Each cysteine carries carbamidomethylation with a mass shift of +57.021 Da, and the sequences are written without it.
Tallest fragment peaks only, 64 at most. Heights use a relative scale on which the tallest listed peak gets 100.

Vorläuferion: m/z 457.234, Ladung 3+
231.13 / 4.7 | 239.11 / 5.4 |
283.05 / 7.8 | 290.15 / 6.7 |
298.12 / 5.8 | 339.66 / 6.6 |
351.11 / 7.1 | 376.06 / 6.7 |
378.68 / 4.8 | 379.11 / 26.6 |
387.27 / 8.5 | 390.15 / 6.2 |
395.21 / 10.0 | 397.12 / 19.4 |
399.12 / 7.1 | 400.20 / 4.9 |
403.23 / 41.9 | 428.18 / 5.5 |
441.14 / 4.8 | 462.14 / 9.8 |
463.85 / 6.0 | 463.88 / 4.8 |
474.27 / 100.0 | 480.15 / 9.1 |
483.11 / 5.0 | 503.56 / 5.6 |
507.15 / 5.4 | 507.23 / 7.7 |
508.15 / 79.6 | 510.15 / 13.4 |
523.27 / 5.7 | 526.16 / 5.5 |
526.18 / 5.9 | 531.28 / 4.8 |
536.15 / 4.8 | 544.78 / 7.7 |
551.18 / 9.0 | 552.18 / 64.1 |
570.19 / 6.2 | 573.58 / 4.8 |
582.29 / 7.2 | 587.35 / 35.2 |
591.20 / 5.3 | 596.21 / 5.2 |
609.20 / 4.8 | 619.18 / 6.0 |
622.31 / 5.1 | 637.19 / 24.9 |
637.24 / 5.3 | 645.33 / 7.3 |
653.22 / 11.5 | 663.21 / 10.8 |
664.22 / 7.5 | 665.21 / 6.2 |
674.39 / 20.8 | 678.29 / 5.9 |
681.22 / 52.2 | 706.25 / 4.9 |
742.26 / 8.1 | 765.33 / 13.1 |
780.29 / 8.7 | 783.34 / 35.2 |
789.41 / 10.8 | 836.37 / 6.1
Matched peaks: 290.15 y2 +DR, 403.23 y3 +L, 474.27 y4 +A, 587.35 y5 +I, 674.39 y6 +S, 789.41 y7 +D, 395.21 b3 +KHE, 783.34 b6 +WDS, 678.29 b5-H2O, 339.66 b5-H2O++, 765.33 b6-H2O
Proposed sequence: KHEWDSIALDR
Assignment confidence: secure, 99%
Modifications: none
Calculated mass: 1368.6786 Da
Matched intensity: 33%
Bonds covered: 7 of 10
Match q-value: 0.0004
Measured neutral mass: 1368.680 Da

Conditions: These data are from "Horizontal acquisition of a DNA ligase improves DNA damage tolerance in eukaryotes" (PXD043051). The specimen is from Adineta vaga. Sample details: material: whole animal soluble protein extract. The proteins were cleaved with trypsin. Source instrument: timsTOF Pro.